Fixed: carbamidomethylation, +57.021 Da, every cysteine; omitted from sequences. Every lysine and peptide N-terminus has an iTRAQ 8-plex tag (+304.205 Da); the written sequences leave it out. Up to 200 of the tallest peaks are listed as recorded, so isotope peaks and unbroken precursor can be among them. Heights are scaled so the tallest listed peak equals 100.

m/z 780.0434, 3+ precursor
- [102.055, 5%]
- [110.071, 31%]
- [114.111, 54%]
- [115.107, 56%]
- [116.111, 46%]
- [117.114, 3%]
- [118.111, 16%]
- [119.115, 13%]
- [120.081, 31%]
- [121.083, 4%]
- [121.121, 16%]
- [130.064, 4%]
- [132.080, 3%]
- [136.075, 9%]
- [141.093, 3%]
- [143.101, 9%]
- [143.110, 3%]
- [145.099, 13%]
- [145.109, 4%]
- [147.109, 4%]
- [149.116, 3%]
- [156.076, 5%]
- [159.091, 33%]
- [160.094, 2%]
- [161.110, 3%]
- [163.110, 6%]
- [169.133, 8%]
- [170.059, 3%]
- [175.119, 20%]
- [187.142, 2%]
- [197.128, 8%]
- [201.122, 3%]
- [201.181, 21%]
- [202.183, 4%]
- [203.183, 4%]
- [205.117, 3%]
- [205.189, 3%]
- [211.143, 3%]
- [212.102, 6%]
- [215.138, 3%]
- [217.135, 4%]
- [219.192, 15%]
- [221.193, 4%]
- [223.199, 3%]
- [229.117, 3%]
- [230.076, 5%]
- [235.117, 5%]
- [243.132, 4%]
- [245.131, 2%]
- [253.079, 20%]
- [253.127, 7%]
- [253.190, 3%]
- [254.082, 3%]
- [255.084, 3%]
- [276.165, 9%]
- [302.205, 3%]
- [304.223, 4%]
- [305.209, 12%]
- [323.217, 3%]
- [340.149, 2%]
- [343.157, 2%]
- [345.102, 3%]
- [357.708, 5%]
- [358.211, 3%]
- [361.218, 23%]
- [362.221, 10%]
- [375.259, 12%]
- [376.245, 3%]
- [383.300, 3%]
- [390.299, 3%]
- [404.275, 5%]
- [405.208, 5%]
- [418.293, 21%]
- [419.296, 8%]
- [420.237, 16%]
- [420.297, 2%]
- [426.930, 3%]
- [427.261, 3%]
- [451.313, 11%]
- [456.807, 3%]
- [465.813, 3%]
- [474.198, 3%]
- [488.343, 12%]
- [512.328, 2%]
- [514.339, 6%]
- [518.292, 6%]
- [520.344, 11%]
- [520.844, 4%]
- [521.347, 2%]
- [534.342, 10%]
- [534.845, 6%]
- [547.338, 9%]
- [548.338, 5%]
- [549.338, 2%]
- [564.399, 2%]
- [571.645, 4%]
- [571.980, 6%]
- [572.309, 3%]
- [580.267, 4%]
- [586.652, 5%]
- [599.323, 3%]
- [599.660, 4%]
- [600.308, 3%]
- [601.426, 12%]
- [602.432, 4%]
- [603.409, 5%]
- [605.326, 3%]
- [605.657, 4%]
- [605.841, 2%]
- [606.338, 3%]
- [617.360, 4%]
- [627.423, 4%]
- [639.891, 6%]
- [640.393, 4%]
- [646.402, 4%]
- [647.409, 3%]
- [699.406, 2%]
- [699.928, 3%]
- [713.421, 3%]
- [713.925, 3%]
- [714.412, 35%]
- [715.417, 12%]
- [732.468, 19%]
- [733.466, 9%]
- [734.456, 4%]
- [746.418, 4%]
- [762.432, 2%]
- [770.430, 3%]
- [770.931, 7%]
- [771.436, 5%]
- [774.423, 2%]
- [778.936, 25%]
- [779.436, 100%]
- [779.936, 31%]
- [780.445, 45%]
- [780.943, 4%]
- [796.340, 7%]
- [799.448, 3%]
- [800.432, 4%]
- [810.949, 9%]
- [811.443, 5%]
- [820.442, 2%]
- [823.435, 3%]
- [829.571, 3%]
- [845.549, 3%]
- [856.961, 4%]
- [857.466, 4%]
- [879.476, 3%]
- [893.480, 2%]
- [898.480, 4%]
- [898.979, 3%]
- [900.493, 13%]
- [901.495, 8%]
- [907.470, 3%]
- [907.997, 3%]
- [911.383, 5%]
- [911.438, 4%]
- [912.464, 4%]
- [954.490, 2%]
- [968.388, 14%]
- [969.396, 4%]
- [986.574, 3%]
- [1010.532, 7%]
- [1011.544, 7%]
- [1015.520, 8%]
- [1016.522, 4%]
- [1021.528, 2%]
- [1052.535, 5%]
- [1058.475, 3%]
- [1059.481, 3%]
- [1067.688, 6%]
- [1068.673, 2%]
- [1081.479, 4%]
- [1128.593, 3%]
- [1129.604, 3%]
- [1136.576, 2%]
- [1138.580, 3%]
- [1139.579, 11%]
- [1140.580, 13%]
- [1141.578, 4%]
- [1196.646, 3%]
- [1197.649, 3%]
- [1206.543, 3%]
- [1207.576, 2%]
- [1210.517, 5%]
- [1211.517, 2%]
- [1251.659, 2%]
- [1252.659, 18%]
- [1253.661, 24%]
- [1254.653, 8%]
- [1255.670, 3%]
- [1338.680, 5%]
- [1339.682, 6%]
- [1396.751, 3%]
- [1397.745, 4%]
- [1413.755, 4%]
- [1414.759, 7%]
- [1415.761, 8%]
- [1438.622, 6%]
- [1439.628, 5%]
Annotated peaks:
- 115.11: reporter
- 114.11: reporter
- 116.11: reporter
- 714.41: y6
- 159.09: W immonium
- 175.12: y1
- 121.12: reporter
- 420.24: b1
- 118.11: reporter
- 968.39: b6
- 119.12: reporter
- 900.49: y7
- 715.42: y6 M+1
- 276.17: y2
- 901.50: y7 M+1
- 1015.52: y8
- 796.34: b4
- 518.29: y4
- 1438.62: b10
- 102.06: E immonium
- 357.71: y6^2
- 1210.52: b8
- 405.21: y3
- 1439.63: b10 M+1
- 969.40: b6 M+1
- 1016.52: y8 M+1
- 617.36: y5
- 580.27: b2
- 1081.48: b7
- 117.11: reporter
- 358.21: y6^2 M+1
- 1128.59: y9
- 1129.60: y9 M+1
- 1211.52: b8 M+1
- 160.09: W immonium M+1
Candidate peptides:
#1 DCSEN[Deamidated]GLELDWPVIETR, probability 99%
Modifications: deamidation on N5
Calculated mass: 2337.1101 Da
Precursor error: -0.8 ppm
Intensity explained: 29%
Organism: Penaeus vannamei
Measured neutral mass: 2337.108 Da
Stretches of unproven order: S3-E4, N5-G6

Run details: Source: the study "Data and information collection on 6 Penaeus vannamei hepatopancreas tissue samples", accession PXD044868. Source species: Penaeus vannamei. Experimental condition: material: hepatopancreas; treatment: white spot syndrome virus infection; time: 12 h post infection. The digesting enzyme was trypsin. Source instrument: Q Exactive HF.